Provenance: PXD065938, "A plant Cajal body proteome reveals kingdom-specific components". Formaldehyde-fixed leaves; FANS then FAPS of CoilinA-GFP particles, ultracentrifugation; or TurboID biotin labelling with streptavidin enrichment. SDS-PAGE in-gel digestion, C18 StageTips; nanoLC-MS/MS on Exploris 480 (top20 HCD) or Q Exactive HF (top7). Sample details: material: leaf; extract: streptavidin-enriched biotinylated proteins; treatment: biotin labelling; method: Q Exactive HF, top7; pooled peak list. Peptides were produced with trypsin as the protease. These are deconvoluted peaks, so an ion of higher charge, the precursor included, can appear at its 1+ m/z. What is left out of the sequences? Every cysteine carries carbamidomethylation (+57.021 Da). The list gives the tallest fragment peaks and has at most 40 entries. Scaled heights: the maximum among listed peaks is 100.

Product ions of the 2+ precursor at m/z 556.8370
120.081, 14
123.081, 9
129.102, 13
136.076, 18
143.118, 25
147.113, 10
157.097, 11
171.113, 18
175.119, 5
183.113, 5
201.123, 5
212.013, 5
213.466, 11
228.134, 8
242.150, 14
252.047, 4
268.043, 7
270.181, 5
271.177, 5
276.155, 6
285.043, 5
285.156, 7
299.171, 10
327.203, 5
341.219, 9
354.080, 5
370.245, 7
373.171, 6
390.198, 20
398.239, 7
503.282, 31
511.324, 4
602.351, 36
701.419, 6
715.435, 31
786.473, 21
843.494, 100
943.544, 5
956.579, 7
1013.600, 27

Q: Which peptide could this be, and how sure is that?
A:
#1 VGIGAIVLNEK - confident

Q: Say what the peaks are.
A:
129.102 → a2
143.118 → int(GI-CO)
147.113 → y1
157.097 → b2
171.113 → int(GI)
228.134 → int(LN)
242.150 → int(IGA)
270.181 → b3
276.155 → y2
299.171 → int(GIGA)
327.203 → b4
341.219 → int(GAIV)
370.245 → a5
373.171 → y3-NH3
390.198 → y3
398.239 → b5
503.282 → y4
511.324 → b6
602.351 → y5
715.435 → y6
786.473 → y7
843.494 → y8
956.579 → y9
1013.600 → y10

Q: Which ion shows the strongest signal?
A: m/z: 843.494 | Ion: y8 | Description: the last 8 residues (GAIVLNEK), charge 1+